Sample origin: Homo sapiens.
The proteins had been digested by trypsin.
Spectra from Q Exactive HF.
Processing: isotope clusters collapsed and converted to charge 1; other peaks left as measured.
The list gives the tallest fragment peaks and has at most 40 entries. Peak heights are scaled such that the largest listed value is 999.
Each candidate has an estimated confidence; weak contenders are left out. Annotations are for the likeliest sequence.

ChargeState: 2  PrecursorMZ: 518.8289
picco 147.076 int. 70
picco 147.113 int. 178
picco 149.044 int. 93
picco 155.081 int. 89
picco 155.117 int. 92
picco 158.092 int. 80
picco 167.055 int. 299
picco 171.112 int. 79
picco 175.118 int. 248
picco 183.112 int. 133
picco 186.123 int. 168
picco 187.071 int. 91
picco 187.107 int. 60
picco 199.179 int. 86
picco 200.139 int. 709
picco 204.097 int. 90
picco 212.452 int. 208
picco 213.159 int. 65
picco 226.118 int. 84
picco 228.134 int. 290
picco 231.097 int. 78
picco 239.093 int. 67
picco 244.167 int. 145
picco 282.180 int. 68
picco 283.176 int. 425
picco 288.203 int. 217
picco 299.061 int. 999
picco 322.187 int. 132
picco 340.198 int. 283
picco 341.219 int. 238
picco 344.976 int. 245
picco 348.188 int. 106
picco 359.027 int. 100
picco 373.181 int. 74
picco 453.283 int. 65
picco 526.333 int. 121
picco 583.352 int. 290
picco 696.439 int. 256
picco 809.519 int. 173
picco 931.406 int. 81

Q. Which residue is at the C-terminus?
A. That is lysine (K).

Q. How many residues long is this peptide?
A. A total of 10 residues.

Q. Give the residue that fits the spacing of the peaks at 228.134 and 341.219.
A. Observed difference: 113.085. Matching residue: leucine or isoleucine (L/I). Residue mass: 113.084.

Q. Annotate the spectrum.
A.
* 147.113 = y1
* 200.139 = a2
* 228.134 = b2
* 244.167 = y2
* 283.176 = PGK internal
* 340.198 = GPGK internal
* 341.219 = b3
* 526.333 = y5
* 583.352 = y6
* 696.439 = y7
* 809.519 = y8

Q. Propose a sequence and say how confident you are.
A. NLLLGPGKPK - 99%

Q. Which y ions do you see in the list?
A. y1, y2, y5, y6, y7 and y8.

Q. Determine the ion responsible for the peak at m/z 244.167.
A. What appears at m/z 244.167 is y2, namely the last 2 residues (PK), charge 1+.

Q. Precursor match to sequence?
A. Taking 518.8293 as the calculated m/z, the error equals -0.8 ppm.

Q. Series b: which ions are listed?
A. b2 and b3.